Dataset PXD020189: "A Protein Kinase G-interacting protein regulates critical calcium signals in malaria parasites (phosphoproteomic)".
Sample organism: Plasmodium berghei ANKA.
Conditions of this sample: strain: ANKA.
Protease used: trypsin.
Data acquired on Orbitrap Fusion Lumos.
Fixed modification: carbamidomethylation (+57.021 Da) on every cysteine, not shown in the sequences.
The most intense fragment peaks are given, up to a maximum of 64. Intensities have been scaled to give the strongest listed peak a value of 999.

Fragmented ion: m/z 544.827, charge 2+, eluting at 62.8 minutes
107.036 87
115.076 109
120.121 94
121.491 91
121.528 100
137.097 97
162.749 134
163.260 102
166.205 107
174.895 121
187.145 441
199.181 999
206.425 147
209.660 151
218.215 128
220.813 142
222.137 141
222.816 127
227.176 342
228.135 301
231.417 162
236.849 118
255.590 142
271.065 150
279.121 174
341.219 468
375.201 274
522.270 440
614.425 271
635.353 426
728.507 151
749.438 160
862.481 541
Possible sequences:
* IINILFNNK [confident]
Molecular formula: C51H85N13O13
Theoretical neutral mass: 1087.6390 Da
Cleavages seen: 5 of 8
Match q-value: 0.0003
Order not fixed by the main ion series: N7-K9
Interpreted peaks:
375.201	y3
522.270	y4
635.353	y5
862.481	y7
227.176	b2
341.219	b3
199.181	a2
228.135	internal-IN